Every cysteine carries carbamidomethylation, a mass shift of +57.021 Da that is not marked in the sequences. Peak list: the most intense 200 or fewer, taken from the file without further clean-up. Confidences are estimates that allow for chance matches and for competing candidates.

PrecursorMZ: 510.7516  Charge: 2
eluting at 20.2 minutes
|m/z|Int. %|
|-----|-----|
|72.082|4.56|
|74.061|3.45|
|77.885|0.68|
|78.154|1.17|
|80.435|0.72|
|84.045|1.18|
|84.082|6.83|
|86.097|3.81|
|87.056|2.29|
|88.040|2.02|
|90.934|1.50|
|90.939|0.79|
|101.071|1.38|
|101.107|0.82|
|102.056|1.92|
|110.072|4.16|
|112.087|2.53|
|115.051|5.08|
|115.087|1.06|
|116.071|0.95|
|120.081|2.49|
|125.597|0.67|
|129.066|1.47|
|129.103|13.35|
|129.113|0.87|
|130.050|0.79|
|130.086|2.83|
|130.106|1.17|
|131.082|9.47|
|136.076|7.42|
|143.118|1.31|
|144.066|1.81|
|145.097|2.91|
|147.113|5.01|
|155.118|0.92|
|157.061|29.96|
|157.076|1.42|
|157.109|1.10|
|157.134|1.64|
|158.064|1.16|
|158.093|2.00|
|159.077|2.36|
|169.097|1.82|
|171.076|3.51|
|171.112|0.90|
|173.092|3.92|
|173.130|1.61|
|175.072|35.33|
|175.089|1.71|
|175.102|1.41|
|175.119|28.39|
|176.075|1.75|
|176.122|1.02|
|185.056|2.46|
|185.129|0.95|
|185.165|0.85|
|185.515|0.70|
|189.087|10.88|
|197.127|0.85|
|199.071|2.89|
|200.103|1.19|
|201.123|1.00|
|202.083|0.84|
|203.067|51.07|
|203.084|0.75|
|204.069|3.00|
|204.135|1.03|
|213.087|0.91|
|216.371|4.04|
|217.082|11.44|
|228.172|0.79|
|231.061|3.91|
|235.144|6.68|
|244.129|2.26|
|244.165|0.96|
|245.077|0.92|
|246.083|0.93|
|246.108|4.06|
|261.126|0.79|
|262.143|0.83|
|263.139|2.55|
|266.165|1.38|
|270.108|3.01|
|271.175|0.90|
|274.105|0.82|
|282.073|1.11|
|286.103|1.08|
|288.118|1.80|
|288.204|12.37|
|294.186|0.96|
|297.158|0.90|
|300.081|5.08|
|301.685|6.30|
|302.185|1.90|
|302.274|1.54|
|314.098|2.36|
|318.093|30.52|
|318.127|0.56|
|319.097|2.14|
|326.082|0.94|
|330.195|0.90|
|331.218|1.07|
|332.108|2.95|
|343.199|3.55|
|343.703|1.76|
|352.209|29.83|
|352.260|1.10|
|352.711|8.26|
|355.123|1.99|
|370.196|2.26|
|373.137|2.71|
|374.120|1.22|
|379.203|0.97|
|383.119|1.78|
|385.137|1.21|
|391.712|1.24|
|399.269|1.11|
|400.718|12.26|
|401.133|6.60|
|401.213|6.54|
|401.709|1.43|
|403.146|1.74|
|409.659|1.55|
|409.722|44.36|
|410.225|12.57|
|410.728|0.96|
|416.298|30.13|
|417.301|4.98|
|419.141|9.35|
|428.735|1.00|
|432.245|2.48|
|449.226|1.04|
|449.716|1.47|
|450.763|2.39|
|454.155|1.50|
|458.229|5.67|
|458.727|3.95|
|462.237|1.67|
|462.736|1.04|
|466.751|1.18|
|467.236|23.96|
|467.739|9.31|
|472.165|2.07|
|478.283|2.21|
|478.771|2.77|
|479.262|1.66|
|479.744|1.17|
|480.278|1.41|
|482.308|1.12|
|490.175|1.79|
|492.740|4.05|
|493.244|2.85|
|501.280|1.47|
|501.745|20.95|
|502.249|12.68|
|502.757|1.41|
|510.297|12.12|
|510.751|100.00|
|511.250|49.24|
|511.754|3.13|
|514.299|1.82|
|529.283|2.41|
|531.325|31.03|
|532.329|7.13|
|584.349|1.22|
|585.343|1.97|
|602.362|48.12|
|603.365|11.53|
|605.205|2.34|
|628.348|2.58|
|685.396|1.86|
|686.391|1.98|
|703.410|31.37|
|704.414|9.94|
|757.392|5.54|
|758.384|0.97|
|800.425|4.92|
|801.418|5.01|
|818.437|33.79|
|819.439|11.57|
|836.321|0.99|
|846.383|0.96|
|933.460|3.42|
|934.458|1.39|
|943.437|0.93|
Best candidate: SDDTADKLR (99%)
Modified residues: none; Formula: C40H69N13O18; Calculated mass: 1019.4884 Da; Precursor mass error: +0.3 ppm; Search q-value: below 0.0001; Species: Ectocarpus siliculosus; Measured neutral mass: 1019.489 Da
Ion assignments:
m/z 175.119: y(1)
m/z 288.204: y(2)
m/z 416.298: y(3)
m/z 531.325: y(4)
m/z 266.165: y(4)++
m/z 602.362: y(5)
m/z 301.685: y(5)++
m/z 703.410: y(6)
m/z 352.209: y(6)++
m/z 818.437: y(7)
m/z 409.722: y(7)++
m/z 933.460: y(8)
m/z 467.236: y(8)++
m/z 203.067: b(2)
m/z 318.093: b(3)
m/z 419.141: b(4)
m/z 490.175: b(5)
m/z 605.205: b(6)
m/z 846.383: b(8)
m/z 157.109: y(1)-H2O
m/z 158.093: y(1)-NH3
m/z 271.175: y(2)-NH3
m/z 399.269: y(3)-NH3
m/z 514.299: y(4)-NH3
m/z 584.349: y(5)-H2O
m/z 685.396: y(6)-H2O
m/z 343.199: y(6)-H2O++
m/z 800.425: y(7)-H2O
m/z 801.418: y(7)-NH3
m/z 400.718: y(7)-H2O++
m/z 401.213: y(7)-NH3++
m/z 458.229: y(8)-H2O++
m/z 185.056: b(2)-H2O
m/z 300.081: b(3)-H2O
m/z 401.133: b(4)-H2O
m/z 472.165: b(5)-H2O
m/z 175.072: a(2)
m/z 501.745: p-H2O++
m/z 510.751: p++
m/z 145.097: int(TA-CO)
m/z 173.092: int(TA)
m/z 189.087: int(DT-CO)
m/z 199.071: int(DT-H2O)
m/z 217.082: int(DT)
m/z 231.061: int(DD)
m/z 244.129: int(DK)
m/z 270.108: int(DTA-H2O)
m/z 288.118: int(DTA)
m/z 314.098: int(DDT-H2O)
m/z 332.108: int(DDT)
m/z 403.146: int(DDTA)
m/z 74.061: imm(T)
m/z 84.082: imm(K-NH3)
m/z 86.097: imm(L/I)
m/z 88.040: imm(D)
m/z 101.107: imm(K)
m/z 112.087: imm(R-NH3)
m/z 129.113: imm(R)
m/z 176.122: y(1) isotope
m/z 204.069: b(2) isotope
m/z 302.185: y(5)++ isotope
m/z 319.097: b(3) isotope
m/z 343.703: y(6)-H2O++ isotope
m/z 352.711: y(6)++ isotope
m/z 410.225: y(7)++ isotope
m/z 410.728: y(7)++ 2nd isotope
m/z 417.301: y(3) isotope
m/z 458.727: y(8)-H2O++ isotope
m/z 467.739: y(8)++ isotope
m/z 502.249: p-H2O++ isotope
m/z 511.250: p++ isotope
m/z 511.754: p++ 2nd isotope
m/z 532.329: y(4) isotope
m/z 603.365: y(5) isotope
m/z 704.414: y(6) isotope
m/z 819.439: y(7) isotope
m/z 934.458: y(8) isotope

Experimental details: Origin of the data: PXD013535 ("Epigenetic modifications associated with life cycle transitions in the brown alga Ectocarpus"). The analysed material came from Ectocarpus siliculosus. Sample details: strain: Ec32; material: histones from isolated nuclei; extract: acid-extracted histones, SDS-PAGE gel band, protease digest. Protease: trypsin. MS2 spectra: HCD, acquired on Q Exactive HF-X.